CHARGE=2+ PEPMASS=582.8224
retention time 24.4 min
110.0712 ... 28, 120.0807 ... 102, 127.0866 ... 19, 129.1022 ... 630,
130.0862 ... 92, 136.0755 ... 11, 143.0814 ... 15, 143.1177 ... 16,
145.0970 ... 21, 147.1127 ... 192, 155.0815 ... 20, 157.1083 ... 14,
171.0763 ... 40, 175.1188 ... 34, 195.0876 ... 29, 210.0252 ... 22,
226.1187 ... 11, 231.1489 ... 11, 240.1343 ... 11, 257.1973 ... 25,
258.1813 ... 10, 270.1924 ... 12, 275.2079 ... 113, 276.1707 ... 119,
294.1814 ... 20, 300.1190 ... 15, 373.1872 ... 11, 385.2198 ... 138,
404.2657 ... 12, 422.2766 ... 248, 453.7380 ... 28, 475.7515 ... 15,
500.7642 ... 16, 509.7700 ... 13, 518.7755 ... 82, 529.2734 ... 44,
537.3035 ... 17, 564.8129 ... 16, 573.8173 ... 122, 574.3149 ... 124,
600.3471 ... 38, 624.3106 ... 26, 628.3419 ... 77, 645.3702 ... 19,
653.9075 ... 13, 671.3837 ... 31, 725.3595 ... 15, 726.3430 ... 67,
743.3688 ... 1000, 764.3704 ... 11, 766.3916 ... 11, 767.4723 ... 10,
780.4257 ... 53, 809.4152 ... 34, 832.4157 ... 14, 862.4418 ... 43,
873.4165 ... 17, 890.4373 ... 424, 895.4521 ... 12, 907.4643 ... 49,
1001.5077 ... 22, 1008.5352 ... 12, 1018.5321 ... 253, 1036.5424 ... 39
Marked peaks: 147.1127 (y1), 275.2079 (y2), 422.2766 (y3), 537.3035 (y4), 780.4257 (y7), 895.4521 (y8), 1008.5352 (y9), 270.1924 (b2), 385.2198 (b3), 529.2734 (b5), 628.3419 (b6), 743.3688 (b7), 890.4373 (b8), 1018.5321 (b9), 509.7700 (b9++), 129.1022 (y1-H2O), 130.0862 (y1-NH3), 257.1973 (y2-H2O), 258.1813 (y2-NH3), 404.2657 (y3-H2O), 725.3595 (b7-H2O), 726.3430 (b7-NH3), 873.4165 (b8-NH3), 1001.5077 (b9-NH3), 500.7642 (b9-H2O++), 600.3471 (a6), 862.4418 (a8), 573.8173 (parent-H2O++), 574.3149 (parent-NH3++), 276.1707 (int. FK), 120.0807 (imm. F)
Proposed peptide: RLDGSVDFKK
Confidence in the match: very high
Modified residues: none
Monoisotopic mass: 1163.6299 Da
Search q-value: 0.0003
From protein: Fibrinogen gamma chain (FGG, P02679)
Position in protein: 223-232
Species: Homo sapiens
Precursor neutral mass: 1163.630 Da
Residues the ladder does not order: G4-S5

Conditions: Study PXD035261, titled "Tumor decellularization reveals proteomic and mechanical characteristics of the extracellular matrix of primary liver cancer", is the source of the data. Organism(s): Homo sapiens. The proteins were cleaved with trypsin. Fragmentation by HCD; spectra measured on Orbitrap Fusion Lumos.